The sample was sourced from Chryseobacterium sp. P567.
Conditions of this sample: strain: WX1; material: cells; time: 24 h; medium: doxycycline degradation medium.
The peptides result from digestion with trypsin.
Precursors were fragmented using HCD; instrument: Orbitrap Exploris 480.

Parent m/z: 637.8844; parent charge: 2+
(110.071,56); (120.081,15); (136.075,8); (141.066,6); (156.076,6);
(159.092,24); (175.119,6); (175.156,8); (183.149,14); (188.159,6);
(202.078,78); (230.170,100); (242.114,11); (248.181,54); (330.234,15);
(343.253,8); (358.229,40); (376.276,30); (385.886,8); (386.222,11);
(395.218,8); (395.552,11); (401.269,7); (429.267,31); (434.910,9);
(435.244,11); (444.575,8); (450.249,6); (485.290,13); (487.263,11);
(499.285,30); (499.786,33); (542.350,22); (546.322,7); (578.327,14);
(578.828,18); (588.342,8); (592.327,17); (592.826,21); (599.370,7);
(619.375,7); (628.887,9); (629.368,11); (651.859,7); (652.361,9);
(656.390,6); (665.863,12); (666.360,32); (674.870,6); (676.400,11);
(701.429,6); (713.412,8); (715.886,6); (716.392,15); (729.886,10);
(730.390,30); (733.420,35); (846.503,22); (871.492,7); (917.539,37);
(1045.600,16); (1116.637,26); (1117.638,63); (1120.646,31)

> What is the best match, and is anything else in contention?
{"[TMT6plex]-QALGGGWK[TMT6plex]": "99%"}

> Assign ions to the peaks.
159.092 is imm W, 230.170 is tag ion, 330.234 is a1, 358.229 is b1, 376.276 is y1, 401.269 is a2, 429.267 is b2, 542.350 is b3, 599.370 is b4, 619.375 is y3, 629.368 is precursor-NH3++, 656.390 is b5, 676.400 is y4, 713.412 is b6, 716.392 is y5-NH3, 733.420 is y5, 846.503 is y6, 917.539 is y7

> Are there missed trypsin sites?
Missed cleavages: none.